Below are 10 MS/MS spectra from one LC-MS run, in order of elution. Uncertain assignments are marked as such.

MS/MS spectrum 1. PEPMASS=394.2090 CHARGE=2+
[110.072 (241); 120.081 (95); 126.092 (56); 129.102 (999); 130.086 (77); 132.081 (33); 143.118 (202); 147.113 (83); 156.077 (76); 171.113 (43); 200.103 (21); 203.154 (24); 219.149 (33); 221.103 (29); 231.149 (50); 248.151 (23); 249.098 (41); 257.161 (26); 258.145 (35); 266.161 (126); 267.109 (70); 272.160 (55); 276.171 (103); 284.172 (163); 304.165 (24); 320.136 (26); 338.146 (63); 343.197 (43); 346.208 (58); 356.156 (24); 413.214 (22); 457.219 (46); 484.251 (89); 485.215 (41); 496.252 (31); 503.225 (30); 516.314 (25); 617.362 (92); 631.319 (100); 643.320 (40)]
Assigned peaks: {"Imm-H": 110.072, "Imm-F": 120.081, "y1-18": 129.102, "y1-17": 130.086, "a2": 143.118, "y1": 147.113, "b2": 171.113, "y2-18": 266.161, "y2": 284.172, "y3": 413.214}
Putative peptide: VAFGEHK [tentative]

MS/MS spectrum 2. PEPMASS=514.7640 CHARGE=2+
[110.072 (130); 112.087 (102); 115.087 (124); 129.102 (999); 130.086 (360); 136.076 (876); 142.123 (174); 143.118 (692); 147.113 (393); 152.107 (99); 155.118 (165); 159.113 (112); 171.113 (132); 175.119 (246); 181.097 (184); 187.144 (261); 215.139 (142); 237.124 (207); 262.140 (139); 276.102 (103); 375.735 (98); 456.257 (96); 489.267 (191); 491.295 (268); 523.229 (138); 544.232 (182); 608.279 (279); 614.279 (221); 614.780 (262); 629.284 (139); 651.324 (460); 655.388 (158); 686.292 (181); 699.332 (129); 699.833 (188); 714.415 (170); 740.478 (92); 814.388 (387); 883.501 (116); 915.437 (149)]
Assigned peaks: nothing assigned
Putative peptide: none found

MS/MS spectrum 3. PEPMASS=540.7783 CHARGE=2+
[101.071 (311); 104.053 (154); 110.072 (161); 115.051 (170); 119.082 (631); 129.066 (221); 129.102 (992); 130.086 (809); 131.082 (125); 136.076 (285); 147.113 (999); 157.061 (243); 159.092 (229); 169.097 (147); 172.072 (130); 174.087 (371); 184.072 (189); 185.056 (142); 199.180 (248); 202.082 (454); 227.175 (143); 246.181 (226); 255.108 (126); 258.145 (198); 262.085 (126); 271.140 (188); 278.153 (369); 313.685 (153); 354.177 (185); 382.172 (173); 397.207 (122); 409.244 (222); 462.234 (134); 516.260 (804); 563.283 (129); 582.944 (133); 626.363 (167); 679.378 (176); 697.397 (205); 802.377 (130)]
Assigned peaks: nothing assigned
Putative peptide: not identified

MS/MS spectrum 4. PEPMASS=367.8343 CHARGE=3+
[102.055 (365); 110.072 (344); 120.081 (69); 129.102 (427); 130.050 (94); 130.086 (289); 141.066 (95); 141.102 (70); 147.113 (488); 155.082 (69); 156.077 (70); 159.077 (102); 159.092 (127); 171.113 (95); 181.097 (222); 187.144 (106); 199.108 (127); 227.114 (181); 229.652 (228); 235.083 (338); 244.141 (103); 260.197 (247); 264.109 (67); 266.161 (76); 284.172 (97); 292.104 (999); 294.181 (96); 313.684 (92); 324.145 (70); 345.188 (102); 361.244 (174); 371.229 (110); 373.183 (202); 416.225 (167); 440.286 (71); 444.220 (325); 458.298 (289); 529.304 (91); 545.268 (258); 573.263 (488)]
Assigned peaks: nothing assigned
Putative peptide: no reliable match
A peptide near this m/z would explain some peaks: SREAEAPTLK/3 at m/z 367.87, with y1 147.113, b2 244.141, y2 260.197, y3 361.244, b3 373.183, b4 444.220, y4 458.298, b5 573.263

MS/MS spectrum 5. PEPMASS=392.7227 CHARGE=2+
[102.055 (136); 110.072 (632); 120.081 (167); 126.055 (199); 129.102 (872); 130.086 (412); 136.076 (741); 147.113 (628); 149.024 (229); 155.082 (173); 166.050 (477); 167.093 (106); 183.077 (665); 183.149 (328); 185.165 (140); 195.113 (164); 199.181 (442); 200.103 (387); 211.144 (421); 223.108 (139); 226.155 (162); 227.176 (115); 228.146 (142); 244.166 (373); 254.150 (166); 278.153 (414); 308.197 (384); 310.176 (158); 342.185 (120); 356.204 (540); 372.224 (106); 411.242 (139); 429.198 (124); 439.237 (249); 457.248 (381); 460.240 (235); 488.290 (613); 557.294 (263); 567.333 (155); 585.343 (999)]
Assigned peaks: {"y1-18": 129.102, "y1-17": 130.086, "y1": 147.113, "b2-17": 183.077, "b2": 200.103, "y2": 278.153, "internal PPL": 308.197, "internal PLM": 342.185, "internal PPLM": 439.237, "y4": 488.290, "y5": 585.343}
Putative peptide: AQPPLMK [fair]

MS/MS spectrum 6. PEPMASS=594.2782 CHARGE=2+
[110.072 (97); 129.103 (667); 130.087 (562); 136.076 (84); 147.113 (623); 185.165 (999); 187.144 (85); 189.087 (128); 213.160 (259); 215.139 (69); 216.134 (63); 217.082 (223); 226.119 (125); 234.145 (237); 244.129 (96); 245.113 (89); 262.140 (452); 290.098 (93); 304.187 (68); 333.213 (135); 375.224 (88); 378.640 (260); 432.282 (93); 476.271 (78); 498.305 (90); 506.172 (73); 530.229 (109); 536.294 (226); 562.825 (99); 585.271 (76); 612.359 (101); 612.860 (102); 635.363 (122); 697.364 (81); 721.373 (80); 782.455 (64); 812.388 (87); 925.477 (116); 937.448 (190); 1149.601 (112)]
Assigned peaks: nothing assigned
Putative peptide: not identified

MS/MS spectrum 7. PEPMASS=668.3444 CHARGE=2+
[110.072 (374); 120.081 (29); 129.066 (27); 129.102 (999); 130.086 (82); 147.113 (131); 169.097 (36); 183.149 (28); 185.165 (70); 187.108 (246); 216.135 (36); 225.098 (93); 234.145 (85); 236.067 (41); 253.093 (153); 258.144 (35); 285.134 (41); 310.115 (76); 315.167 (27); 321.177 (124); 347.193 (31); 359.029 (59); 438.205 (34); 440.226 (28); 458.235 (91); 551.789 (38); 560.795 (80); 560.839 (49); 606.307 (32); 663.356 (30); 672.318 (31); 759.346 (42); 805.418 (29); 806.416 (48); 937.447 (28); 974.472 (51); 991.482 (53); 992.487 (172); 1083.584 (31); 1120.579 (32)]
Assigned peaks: nothing assigned
Putative peptide: unidentified

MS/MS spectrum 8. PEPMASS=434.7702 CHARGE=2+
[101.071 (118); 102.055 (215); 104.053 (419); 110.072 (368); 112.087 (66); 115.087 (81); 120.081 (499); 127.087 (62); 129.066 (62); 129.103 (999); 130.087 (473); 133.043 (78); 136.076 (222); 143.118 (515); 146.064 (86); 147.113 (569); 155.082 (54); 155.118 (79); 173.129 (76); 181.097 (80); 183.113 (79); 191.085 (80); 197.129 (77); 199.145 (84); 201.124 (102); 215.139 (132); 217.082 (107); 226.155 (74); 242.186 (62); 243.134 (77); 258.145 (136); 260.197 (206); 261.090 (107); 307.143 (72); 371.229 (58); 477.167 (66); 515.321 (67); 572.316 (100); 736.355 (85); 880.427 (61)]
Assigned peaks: nothing assigned
Putative peptide: no peptide assigned

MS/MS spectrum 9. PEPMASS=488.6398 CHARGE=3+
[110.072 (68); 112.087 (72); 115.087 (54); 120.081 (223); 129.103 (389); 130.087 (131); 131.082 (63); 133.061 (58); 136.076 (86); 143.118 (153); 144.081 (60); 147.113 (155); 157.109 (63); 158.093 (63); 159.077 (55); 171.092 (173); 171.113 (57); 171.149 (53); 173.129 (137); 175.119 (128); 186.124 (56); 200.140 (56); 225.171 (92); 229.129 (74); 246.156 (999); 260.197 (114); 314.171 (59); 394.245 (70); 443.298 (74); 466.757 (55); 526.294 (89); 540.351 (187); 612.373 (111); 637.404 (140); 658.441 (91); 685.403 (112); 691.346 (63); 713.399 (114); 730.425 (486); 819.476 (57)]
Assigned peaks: nothing assigned
Putative peptide: no peptide assigned

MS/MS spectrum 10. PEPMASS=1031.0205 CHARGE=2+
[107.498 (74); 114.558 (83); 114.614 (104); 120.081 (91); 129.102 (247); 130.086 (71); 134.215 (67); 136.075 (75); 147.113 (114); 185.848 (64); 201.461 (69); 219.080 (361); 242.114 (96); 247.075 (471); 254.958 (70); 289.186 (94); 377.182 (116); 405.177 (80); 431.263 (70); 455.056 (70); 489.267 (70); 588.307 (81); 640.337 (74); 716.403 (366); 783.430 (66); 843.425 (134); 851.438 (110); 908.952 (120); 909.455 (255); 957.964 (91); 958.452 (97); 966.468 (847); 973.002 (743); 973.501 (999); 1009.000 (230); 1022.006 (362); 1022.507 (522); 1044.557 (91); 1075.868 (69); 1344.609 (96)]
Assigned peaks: nothing assigned
Putative peptide: unidentified

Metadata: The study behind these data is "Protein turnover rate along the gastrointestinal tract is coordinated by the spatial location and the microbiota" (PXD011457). This one is from Mus musculus. Epithelial cells were lysed in boiling SDS buffer, digested with LysC by FASP and fractionated by SAX into pH fractions. Mucus samples were prepared by FASP with guanidinium chloride. Analysis was by nanoLC-MS/MS on a Q Exactive. Recorded for this sample: fraction: SAX fraction pH 11. Fragmentation type: HCD.